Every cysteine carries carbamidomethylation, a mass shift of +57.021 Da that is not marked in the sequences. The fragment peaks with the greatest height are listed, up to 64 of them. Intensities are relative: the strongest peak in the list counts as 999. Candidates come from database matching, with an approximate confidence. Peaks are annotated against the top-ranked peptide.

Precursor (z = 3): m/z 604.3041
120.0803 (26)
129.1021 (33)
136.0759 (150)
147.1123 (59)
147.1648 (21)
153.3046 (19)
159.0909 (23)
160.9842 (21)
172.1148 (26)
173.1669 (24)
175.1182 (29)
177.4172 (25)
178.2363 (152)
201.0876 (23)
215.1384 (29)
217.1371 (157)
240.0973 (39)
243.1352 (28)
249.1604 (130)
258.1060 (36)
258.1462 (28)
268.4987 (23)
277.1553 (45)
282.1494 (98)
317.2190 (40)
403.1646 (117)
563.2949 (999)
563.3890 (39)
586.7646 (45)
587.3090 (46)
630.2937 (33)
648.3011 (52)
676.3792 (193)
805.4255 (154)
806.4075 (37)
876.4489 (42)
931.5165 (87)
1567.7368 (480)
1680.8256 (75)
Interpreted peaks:
ion	m/z
y1 +R	175.12
y4 +PQY	563.29
y4++	282.15
y5 +I	676.38
y6 +E	805.43
y7 +A	876.45
b2 +EQ	258.11
b6	648.30
b2-H2O	240.10
b3-H2O	403.16
b6-H2O	630.29
internal AE	201.09
internal EI-CO	215.14
internal EI	243.14
internal YL-CO	249.16
internal GLS	258.15
internal YL	277.16
Y immonium	136.08
Candidates:
1. EQYLGGLSSAEIPQYR - 90%
Chemical formula: C80H123N21O27 | Monoisotopic mass: 1809.8897 Da | Mass error: +0.4 ppm | Backbone bonds with an ion: 7 of 15 | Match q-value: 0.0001 | Precursor neutral mass: 1809.890 Da

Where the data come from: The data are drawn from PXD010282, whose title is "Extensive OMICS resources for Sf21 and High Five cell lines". Species in the dataset: Spodoptera frugiperda and Trichoplusia ni. The sample: strain: High Five; material: cells; extract: tryptic peptides, high pH reversed-phase prefractionated; method: MaxQuant Andromeda peak list, HCD FTMS. Enzyme: trypsin. Processing: isotope clusters collapsed and converted to charge 1; other peaks left as measured.